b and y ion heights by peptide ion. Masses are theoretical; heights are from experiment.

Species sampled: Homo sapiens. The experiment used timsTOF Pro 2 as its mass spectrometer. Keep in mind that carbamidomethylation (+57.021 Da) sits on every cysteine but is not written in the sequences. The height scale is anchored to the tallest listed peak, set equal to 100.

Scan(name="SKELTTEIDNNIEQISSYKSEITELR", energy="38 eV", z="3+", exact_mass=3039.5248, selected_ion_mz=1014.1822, peaks={417.246: (41, "y3"), 458.261: (30, "b4"), 559.309: (29, "b5"), 613.325: (40, "y10(2+)"), 656.841: (45, "y11(2+)"), 713.383: (51, "y12(2+)"), 777.412: (52, "y13(2+)"), 789.399: (23, "b7"), 847.452: (24, "y7"), 898.475: (45, "y15(2+)"), 902.483: (24, "b8"), 975.547: (32, "y8"), 1017.510: (43, "b9"), 1070.032: (23, "y18(2+)"), 1126.574: (13, "y19(2+)"), 1191.095: (54, "y20(2+)"), 1241.619: (51, "y21(2+)"), 1292.143: (48, "y22(2+)"), 1312.651: (37, "b23(2+)"), 1312.674: (11, "y11"), 1348.685: (69, "y23(2+)"), 1377.172: (100, "b24(2+)"), 1413.206: (32, "y24(2+)"), 1425.758: (11, "y12"), 1433.714: (11, "b25(2+)")})

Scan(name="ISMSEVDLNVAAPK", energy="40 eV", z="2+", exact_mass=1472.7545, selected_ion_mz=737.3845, peaks={244.166: (19, "y2"), 315.203: (32, "y3"), 386.240: (100, "y4"), 419.196: (11, "b4"), 485.308: (11, "y5"), 599.351: (18, "y6"), 712.435: (38, "y7"), 827.462: (19, "y8"), 926.531: (41, "y9"), 1055.573: (50, "y10"), 1142.605: (27, "y11"), 1273.646: (9, "y12"), 1360.678: (21, "y13")})

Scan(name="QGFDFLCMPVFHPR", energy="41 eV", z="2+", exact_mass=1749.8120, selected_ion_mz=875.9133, peaks={272.172: (71, "y2"), 333.156: (27, "b3"), 409.231: (90, "y3"), 448.183: (32, "b4"), 556.299: (40, "y4"), 595.251: (22, "b5"), 752.420: (45, "y6"), 868.366: (50, "b7"), 883.461: (100, "y7"), 999.406: (23, "b8"), 1043.491: (73, "y8"), 1096.459: (29, "b9"), 1156.575: (44, "y9"), 1195.527: (38, "b10"), 1303.644: (20, "y10"), 1418.671: (15, "y11"), 1565.739: (21, "y12")})

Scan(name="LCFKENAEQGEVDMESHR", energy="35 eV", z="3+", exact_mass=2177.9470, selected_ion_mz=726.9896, peaks={274.122: (23, "b2"), 312.178: (44, "y2"), 330.150: (37, "y5(2+)"), 387.664: (62, "y6(2+)"), 399.210: (51, "y3"), 421.190: (49, "b3"), 432.208: (66, "b7(2+)"), 437.198: (32, "y7(2+)"), 496.729: (83, "b8(2+)"), 501.719: (54, "y8(2+)"), 528.253: (23, "y4"), 530.230: (42, "y9(2+)"), 549.285: (70, "b4"), 560.758: (56, "b9(2+)"), 594.259: (60, "y10(2+)"), 653.790: (59, "b11(2+)"), 659.293: (97, "y5"), 678.328: (10, "b5"), 774.320: (100, "y6"), 792.371: (46, "b6"), 815.842: (10, "y14(2+)"), 863.408: (47, "b7"), 873.388: (59, "y7"), 879.889: (50, "y15(2+)"), 953.423: (47, "y16(2+)"), 992.451: (64, "b8"), 1002.431: (52, "y8"), 1033.439: (52, "y17(2+)"), 1059.452: (47, "y9"), 1177.531: (22, "b10"), 1187.511: (77, "y10")})

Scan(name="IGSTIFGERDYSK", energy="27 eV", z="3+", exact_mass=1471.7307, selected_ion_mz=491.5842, peaks={397.208: (13, "y3"), 399.193: (67, "y6(2+)"), 427.704: (17, "y7(2+)"), 472.277: (57, "b5"), 501.238: (49, "y8(2+)"), 512.235: (100, "y4"), 557.780: (61, "y9(2+)"), 608.304: (58, "y10(2+)"), 668.336: (21, "y5"), 680.331: (58, "y12(2+)"), 854.400: (72, "y7"), 1001.469: (68, "y8"), 1114.553: (54, "y9")})

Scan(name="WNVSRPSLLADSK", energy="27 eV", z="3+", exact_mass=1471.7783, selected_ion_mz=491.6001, peaks={234.145: (47, "y2"), 301.130: (18, "b2"), 349.172: (73, "y3"), 400.198: (49, "b3"), 420.209: (93, "y4"), 493.785: (88, "y9(2+)"), 533.293: (65, "y5"), 537.301: (52, "y10(2+)"), 586.835: (51, "y11(2+)"), 643.857: (13, "y12(2+)"), 646.377: (16, "y6"), 663.844: (53, "b12(2+)"), 830.462: (100, "y8"), 1053.584: (70, "b9")})

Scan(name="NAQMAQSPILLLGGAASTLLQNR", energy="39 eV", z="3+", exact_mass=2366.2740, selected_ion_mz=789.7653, peaks={289.162: (26, "y2"), 314.146: (47, "b3"), 417.220: (93, "y3"), 445.186: (40, "b4"), 516.224: (34, "b5"), 530.305: (65, "y4"), 544.296: (14, "y11(2+)"), 643.389: (67, "y5"), 644.282: (7, "b6"), 657.380: (5, "y13(2+)"), 713.922: (11, "y14(2+)"), 731.314: (40, "b7"), 744.436: (57, "y6"), 818.991: (25, "y16(2+)"), 828.367: (28, "b8"), 831.468: (50, "y7"), 902.505: (36, "y8"), 941.451: (22, "b9"), 973.543: (25, "y9"), 1027.575: (19, "y20(2+)"), 1030.564: (25, "y10"), 1054.535: (21, "b10"), 1087.585: (100, "y11"), 1091.604: (9, "y21(2+)"), 1167.619: (4, "b11"), 1200.670: (18, "y12"), 1313.754: (5, "y13")})

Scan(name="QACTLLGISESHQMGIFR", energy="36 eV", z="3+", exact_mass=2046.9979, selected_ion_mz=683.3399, peaks={322.187: (33, "y2"), 444.729: (27, "y7(2+)"), 488.245: (91, "y8(2+)"), 492.293: (46, "y4"), 552.766: (12, "y9(2+)"), 596.282: (50, "y10(2+)"), 623.333: (10, "y5"), 652.824: (56, "y11(2+)"), 681.335: (68, "y12(2+)"), 687.349: (26, "b6"), 737.877: (100, "y13(2+)"), 751.392: (55, "y6"), 794.419: (21, "y14(2+)"), 888.451: (32, "y7"), 924.958: (39, "y16(2+)"), 975.483: (10, "y8"), 1104.526: (10, "y9"), 1191.557: (21, "y10"), 1304.642: (58, "y11"), 1361.663: (64, "y12")})

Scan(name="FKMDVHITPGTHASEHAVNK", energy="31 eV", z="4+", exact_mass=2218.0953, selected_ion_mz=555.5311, peaks={261.156: (100, "y2"), 379.686: (31, "b6(2+)"), 407.211: (14, "b3"), 436.228: (17, "b7(2+)"), 496.749: (50, "y9(2+)"), 522.238: (12, "b4"), 568.320: (58, "y5"), 621.307: (63, "b5"), 624.310: (53, "y12(2+)"), 697.363: (71, "y6"), 731.376: (13, "y14(2+)"), 758.365: (27, "b6"), 784.395: (38, "y7"), 849.440: (61, "y16(2+)"), 855.432: (58, "y8"), 871.449: (11, "b7"), 992.491: (46, "y9")})

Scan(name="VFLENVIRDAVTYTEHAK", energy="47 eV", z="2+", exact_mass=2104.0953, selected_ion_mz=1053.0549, peaks={247.144: (45, "b2"), 355.209: (68, "y3"), 489.271: (20, "b4"), 585.299: (11, "y5"), 702.382: (50, "b6"), 815.466: (21, "b7"), 849.410: (100, "y7"), 1256.700: (25, "b11")})

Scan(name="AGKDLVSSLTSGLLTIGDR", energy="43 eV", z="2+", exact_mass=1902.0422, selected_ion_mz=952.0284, peaks={257.161: (68, "b3"), 347.167: (71, "y3"), 372.188: (37, "b4"), 460.251: (9, "y4"), 485.272: (41, "b5"), 561.299: (48, "y5"), 584.340: (100, "b6"), 671.372: (30, "b7"), 674.383: (42, "y6"), 758.404: (59, "b8"), 787.467: (16, "y7"), 844.489: (34, "y8"), 871.488: (35, "b9"), 931.521: (9, "y9"), 972.536: (35, "b10"), 1032.568: (53, "y10"), 1059.568: (8, "b11"), 1116.589: (39, "b12"), 1145.652: (38, "y11"), 1229.674: (8, "b13"), 1232.684: (34, "y12"), 1319.717: (38, "y13"), 1342.758: (18, "b14"), 1418.785: (66, "y14"), 1443.805: (19, "b15"), 1556.889: (54, "b16"), 1646.896: (8, "y16")})

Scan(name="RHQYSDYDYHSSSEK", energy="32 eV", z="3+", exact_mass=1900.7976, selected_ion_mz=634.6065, peaks={419.190: (68, "y7(2+)"), 476.704: (100, "y8(2+)"), 533.223: (46, "b8(2+)"), 537.251: (24, "y5"), 615.749: (46, "y10(2+)"), 674.310: (25, "y6"), 683.284: (25, "b10(2+)"), 1115.464: (45, "y9"), 1228.502: (62, "b9")})